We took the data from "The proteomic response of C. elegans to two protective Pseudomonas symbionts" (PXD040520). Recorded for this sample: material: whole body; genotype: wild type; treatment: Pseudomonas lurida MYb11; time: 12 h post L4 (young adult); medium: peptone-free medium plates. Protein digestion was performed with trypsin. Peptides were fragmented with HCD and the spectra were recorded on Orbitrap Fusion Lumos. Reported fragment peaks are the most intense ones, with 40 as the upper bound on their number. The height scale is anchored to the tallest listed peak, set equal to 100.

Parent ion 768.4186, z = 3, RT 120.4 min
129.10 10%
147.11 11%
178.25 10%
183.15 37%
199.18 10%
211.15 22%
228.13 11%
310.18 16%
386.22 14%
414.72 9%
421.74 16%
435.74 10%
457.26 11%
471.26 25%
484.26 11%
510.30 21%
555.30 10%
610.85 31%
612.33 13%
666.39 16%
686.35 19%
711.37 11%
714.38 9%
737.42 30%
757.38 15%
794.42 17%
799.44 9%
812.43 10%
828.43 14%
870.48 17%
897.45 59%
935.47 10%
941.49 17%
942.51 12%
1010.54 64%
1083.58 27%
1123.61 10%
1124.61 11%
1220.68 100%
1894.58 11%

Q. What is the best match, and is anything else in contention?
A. INKDTNLAAAAPILC(cam)AGVTVYK
Confidence in the match: near certain

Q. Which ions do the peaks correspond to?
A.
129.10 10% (y1-H2O+)
147.11 11% (y1+)
178.25 10% (none)
183.15 37% (internal-PI-CO)
199.18 10% (none)
211.15 22% (internal-PI)
228.13 11% (b2+)
310.18 16% (y2+)
386.22 14% (none)
414.72 9% (none)
421.74 16% (none)
435.74 10% (b8++)
457.26 11% (none)
471.26 25% (b4+)
484.26 11% (internal-PILC(cam))
510.30 21% (y4+)
555.30 10% (internal-PILC(cam)A)
610.85 31% (y11++)
612.33 13% (none)
666.39 16% (y6+)
686.35 19% (b6+)
711.37 11% (none)
714.38 9% (none)
737.42 30% (y7+)
757.38 15% (none)
794.42 17% (none)
799.44 9% (b7+)
812.43 10% (none)
828.43 14% (none)
870.48 17% (b8+)
897.45 59% (y8+)
935.47 10% (none)
941.49 17% (b9+)
942.51 12% (none)
1010.54 64% (y9+)
1083.58 27% (b11+)
1123.61 10% (y10+)
1124.61 11% (y10+ 13C)
1220.68 100% (y11+)
1894.58 11% (none)